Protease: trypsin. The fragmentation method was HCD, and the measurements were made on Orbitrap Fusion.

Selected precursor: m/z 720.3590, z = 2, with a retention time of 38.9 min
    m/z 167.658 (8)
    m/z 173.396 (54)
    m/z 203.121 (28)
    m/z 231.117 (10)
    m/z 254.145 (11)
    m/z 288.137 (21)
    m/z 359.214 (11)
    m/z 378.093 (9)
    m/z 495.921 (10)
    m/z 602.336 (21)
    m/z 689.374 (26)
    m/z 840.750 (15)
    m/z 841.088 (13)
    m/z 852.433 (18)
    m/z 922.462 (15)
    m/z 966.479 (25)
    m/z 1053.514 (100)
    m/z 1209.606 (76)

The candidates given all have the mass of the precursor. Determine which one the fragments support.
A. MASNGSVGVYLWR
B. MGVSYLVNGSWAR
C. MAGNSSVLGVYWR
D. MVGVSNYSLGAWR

MVGVSNYSLGAWR, choice D. Per candidate, the matched b and y ions number 0 for A, 1 for B, 0 for C and 8 for D.

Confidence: 99%
Fragment annotation:
602.336  y5
689.374  y6
852.433  y7
966.479  y8
1053.514  y9
1209.606  y11
231.117  b2
288.137  b3
203.121  a2